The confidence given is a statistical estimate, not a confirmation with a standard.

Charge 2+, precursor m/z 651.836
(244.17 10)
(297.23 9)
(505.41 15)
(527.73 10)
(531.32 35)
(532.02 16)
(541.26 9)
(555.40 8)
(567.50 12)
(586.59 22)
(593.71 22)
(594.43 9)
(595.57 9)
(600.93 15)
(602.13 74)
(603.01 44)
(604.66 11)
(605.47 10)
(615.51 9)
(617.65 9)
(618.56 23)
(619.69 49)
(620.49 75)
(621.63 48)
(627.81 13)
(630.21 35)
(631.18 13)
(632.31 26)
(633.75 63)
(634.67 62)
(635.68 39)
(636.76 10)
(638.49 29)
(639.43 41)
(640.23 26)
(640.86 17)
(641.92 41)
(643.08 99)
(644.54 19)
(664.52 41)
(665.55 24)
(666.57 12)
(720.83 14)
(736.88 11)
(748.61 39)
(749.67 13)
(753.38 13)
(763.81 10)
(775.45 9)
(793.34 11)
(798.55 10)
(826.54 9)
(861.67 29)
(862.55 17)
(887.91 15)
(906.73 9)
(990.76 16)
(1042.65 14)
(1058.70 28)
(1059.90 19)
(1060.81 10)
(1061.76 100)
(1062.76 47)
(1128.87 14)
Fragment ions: 505.41 y4, 531.32 y9^2, 555.40 b5, 595.57 y10^2, 620.49 y5, 643.08 precursor-H2O^2, 748.61 y6, 749.67 y6+i, 798.55 b7, 861.67 y7, 862.55 y7+i, 990.76 y8, 1061.76 y9, 1062.76 y9+i, 1128.87 b10
Best match: LQAELQDSKDR
Probability: 99%
Runners-up: none
Mods: none; Theoretical neutral mass: 1301.6575 Da; Matched intensity: 33%; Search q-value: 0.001; Stretches of unproven order: S8-D10

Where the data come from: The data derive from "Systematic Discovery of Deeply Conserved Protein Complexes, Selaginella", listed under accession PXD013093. The sample was taken from Selaginella moellendorffii. Experimental condition: run type: fraction series; material: green tissue; extract: native protein extract, size exclusion chromatography; fraction: SEC fraction 06. The digest was prepared with trypsin. The data come from Orbitrap Fusion Lumos. The fragment scans are low resolution (about ±0.5 m/z).